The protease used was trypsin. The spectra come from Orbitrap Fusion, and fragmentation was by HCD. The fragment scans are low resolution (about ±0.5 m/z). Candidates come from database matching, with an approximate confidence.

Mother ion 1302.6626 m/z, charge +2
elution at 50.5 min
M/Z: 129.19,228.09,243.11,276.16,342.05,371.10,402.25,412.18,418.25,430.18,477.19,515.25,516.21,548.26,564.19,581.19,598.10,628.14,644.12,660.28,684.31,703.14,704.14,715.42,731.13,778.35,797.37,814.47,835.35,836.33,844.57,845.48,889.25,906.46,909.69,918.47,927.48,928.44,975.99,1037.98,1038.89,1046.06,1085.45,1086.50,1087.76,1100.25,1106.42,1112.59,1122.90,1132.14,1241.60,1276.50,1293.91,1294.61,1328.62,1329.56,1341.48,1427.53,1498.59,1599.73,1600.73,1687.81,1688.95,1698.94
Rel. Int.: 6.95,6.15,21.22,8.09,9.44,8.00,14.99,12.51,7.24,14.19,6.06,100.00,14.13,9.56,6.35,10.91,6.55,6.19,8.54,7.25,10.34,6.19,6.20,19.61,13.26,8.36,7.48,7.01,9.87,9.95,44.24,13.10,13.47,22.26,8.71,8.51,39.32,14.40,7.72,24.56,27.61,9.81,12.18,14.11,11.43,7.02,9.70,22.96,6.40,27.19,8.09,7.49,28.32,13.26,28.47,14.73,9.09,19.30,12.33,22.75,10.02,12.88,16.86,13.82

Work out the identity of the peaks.
129.19: y1-H2O | 228.09: b3-H2O | 276.16: y2 | 402.25: a5 | 412.18: b5-H2O | 418.25: y4 | 430.18: b5 | 515.25: y5 | 516.21: y5 M+1 | 715.42: y7 | 835.35: b8 | 889.25: b9-NH3 | 906.46: b9 | 927.48: y9 | 928.44: y9 M+1 | 1106.42: b11 | 1112.59: y11 | 1241.60: y12 | 1276.50: b13 | 1293.91: parent-H2O++ | 1294.61: parent-NH3++ | 1328.62: y13 | 1329.56: y13 M+1 | 1599.73: y16 | 1600.73: y16 M+1 | 1698.94: y17

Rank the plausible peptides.
SASLAYQNAVTAVSEGKPDSIPAAEK (very high, 99%)